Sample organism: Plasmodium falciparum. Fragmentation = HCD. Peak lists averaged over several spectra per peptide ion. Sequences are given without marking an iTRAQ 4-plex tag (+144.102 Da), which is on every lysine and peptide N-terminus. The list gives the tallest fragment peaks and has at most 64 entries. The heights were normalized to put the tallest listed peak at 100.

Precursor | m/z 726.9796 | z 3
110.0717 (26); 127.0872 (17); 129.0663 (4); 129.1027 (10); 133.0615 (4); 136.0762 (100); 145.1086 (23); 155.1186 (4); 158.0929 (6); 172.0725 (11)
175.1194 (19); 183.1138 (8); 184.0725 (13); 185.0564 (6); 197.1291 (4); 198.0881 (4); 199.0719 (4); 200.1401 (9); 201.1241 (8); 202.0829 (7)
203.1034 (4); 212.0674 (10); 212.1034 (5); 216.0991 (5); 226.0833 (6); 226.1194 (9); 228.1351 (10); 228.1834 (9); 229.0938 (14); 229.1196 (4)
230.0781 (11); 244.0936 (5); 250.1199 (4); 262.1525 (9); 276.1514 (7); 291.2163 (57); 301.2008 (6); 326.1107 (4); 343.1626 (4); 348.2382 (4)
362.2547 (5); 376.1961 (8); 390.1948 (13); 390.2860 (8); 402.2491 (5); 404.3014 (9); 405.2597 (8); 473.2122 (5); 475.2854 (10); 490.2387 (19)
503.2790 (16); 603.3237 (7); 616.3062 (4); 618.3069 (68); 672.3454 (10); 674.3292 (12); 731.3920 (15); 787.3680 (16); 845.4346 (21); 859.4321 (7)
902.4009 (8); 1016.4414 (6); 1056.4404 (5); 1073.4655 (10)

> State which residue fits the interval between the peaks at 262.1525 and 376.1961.
The gap comes to 114.0436. The residue that fits is asparagine (N), residue mass 114.0429.

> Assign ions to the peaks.
175.12 = y1+ +R, 262.15 = y2+ +S, 376.20 = y3+ +N, 490.24 = y4+ +N, 603.32 = y5+ +L, 276.15 = b1+ +M, 390.19 = b2+ +N, 503.28 = b3+ +L, 618.31 = b4+ +D, 731.39 = b5+ +L, 845.43 = b6+ +N, 158.09 = y1-NH3+, 473.21 = y4-NH3+, 672.35 = y6-H3PO4+, 787.37 = y7-H3PO4+, 902.40 = y8-H3PO4+, 1016.44 = y9-H3PO4+, 1073.47 = y10-H3PO4+, 475.29 = a3+, 172.07 = internal GN, 184.07 = internal NS-H2O, 200.14 = internal NL-CO, 201.12 = internal LD-CO, 202.08 = internal NS, 228.14 = internal NL, 229.09 = internal NN, 229.12 = internal LD, 230.08 = internal ND, 343.16 = internal NLD, 136.08 = Y immonium, 145.11 = tag ion

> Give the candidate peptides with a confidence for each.
* MNLDLNYGNDDS[+79.9663]LNNSR: firm, 99%